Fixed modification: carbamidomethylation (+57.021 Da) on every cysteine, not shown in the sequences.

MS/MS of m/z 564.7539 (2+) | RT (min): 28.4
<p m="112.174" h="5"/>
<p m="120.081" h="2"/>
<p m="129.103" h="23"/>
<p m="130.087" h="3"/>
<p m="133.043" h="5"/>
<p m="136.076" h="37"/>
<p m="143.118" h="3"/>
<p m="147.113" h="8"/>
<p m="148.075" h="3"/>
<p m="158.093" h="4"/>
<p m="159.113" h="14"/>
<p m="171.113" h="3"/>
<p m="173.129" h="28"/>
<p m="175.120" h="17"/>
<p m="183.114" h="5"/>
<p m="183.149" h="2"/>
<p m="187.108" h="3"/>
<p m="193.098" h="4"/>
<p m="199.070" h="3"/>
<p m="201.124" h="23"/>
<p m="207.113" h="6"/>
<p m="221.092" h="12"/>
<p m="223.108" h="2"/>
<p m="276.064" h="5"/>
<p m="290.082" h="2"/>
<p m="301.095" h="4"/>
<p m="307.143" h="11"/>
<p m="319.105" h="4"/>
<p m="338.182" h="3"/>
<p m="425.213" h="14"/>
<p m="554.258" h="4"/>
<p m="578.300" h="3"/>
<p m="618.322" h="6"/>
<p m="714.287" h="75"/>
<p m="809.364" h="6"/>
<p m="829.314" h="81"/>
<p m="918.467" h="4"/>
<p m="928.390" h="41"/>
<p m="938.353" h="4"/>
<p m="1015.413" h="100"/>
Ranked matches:
#1 ISVDCESYR (prob. 99%)
Modifications: only the fixed ones
Mass error: +1.3 ppm
Matched intensity: 79%
Cleavages seen: 8 of 8
Observed mass: 1127.493 Da
Order taken from the database: none
Fragment assignments: 133.04 Imm-C(cam); 136.08 Imm-Y; 158.09 y(1)-NH3; 159.11 int(SV-CO); 173.13 a(2); 175.12 y(1); 183.11 b(2)-H2O; 187.11 int(SV); 201.12 b(2); 276.06 int(DC); 290.08 int(CE); 338.18 y(2); 425.21 y(3); 554.26 y(4); 714.29 y(5); 829.31 y(6); 928.39 y(7); 1015.41 y(8)

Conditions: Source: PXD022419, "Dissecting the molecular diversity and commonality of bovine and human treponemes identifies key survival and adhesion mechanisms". The sample: organism: Treponema pedis; material: cell pellet. Enzyme: trypsin. The instrument in this experiment was Q Exactive.